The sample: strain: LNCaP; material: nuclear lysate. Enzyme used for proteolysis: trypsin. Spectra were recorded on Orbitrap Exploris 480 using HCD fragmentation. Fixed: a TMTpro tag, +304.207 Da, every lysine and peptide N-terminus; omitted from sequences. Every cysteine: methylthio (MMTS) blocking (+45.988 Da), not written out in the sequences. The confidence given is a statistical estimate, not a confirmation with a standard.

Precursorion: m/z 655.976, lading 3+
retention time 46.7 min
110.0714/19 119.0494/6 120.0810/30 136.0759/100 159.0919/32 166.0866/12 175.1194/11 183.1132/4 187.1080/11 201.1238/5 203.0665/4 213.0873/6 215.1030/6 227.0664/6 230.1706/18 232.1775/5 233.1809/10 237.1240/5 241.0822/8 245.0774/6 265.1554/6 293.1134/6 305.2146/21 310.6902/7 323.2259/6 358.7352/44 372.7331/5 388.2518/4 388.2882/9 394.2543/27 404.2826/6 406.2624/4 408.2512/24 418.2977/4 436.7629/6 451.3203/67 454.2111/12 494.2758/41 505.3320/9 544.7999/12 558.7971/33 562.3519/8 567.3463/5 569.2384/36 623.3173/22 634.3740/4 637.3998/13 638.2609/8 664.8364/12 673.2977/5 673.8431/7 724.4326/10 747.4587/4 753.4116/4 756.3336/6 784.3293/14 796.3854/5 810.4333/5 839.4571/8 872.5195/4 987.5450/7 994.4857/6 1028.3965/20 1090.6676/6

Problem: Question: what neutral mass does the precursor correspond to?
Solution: Using (m/z − 1.00728) × 3, the mass is 1964.906 Da.

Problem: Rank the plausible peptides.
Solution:
* CDSQEDVDSWK (prob. 0.99)

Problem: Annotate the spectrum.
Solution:
immonium W	159.09
cleaved tag	305.21
y2-NH3++	310.69
y1	451.32
b1	454.21
b2	569.24
y2	637.40
b3-H2O	638.26
y3	724.43
a4	756.33
b4	784.33
y4	839.46
b6	1028.40

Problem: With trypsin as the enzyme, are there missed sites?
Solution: None.

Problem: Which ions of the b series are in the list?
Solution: b1, b2, b4 and b6.